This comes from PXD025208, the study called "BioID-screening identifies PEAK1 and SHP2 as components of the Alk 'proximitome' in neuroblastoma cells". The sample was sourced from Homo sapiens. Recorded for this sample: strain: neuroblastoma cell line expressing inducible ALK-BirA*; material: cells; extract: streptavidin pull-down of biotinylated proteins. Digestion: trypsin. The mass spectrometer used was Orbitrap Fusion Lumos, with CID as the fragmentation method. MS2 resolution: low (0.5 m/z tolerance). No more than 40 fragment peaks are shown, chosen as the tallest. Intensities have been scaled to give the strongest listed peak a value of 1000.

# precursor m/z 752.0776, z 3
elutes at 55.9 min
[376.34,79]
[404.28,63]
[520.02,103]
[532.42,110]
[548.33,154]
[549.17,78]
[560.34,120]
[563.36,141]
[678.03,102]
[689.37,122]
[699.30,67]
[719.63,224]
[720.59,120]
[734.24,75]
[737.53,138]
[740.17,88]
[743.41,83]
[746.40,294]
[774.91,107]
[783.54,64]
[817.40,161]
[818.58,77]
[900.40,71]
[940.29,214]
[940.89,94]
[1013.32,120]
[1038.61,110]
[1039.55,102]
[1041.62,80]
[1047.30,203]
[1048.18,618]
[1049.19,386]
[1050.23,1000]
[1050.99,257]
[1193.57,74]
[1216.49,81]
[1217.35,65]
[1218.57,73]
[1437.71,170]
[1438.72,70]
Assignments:
m/z 548.33: y2
m/z 1437.71: y10
m/z 719.63: y10^2
m/z 783.54: y11^2
m/z 940.29: y14^2
m/z 376.34: b1
m/z 560.34: b3
m/z 689.37: b4
m/z 817.40: b5
m/z 532.42: b7^2 or a3
m/z 746.40: p-H2O^3
m/z 818.58: b5 isotope
m/z 1438.72: y10 isotope
Assignment: (+304.21)-AALEQPC(+45.99)EGSLTRPK(+304.21)
Match confidence: 90%
Modifications: a TMTpro tag on the N-terminus, methylthio (MMTS) blocking on C7 and a TMTpro tag on K15
Chemical formula: C84[13C]14H166N22[15N]4O29S2
Monoisotopic mass: 2253.2107 Da
Precursor error: +0.1 ppm
Intensity explained: 29%
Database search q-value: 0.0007
Precursor neutral mass: 2253.211 Da
Residues the ladder does not order: A2-L3, P6-R13, P14-K15